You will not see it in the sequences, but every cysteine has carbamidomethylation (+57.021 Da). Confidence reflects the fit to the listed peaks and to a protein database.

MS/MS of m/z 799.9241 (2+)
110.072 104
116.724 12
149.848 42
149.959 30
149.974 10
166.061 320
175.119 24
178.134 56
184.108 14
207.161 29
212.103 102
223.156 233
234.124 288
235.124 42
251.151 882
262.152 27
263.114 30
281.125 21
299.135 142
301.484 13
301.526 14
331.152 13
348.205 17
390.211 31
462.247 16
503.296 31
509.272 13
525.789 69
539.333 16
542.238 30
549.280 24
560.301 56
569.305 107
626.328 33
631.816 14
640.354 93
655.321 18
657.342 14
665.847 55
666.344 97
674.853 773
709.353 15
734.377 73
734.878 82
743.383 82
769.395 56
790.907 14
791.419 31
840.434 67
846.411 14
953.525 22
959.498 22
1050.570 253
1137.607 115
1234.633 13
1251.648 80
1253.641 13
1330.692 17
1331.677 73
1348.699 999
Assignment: LHPNSPLAEHLQSR, 99%
PTMs: none
Molecular formula: C69H111N23O21
Share of listed intensity explained: 82%
Cleavages seen: 13 of 13
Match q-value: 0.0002
Protein's organism: Gallus gallus
Order not fixed by the main ion series: none
Fragment assignments: {"110.072": "imm. H", "175.119": "y1", "184.108": "internal PN-CO", "212.103": "internal PN", "223.156": "a2", "251.151": "b2", "262.152": "y2", "281.125": "internal PNS-H2O", "299.135": "internal PNS", "348.205": "b3", "390.211": "y3", "462.247": "b4", "503.296": "y4", "509.272": "internal PNSPL", "525.789": "y9²⁺", "549.280": "b5", "560.301": "y10-H2O²⁺", "569.305": "y10²⁺", "626.328": "y11²⁺", "640.354": "y5", "665.847": "y12-H2O²⁺", "666.344": "y12-NH3²⁺", "674.853": "y12²⁺", "734.377": "y13-H2O²⁺", "734.878": "y13-H2O²⁺ 13C", "743.383": "y13²⁺", "769.395": "y6", "791.419": "precursor-NH3²⁺", "840.434": "y7", "953.525": "y8", "959.498": "b9", "1050.570": "y9", "1137.607": "y10", "1251.648": "y11", "1330.692": "y12-H2O", "1331.677": "y12-NH3", "1348.699": "y12"}

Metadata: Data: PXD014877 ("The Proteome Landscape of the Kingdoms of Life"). Conditions of this sample: organism: Gallus gallus; fraction: high-pH fraction 7. The peptides come from proteins digested with trypsin. Instrument used: Q Exactive. Fragmentation used: HCD.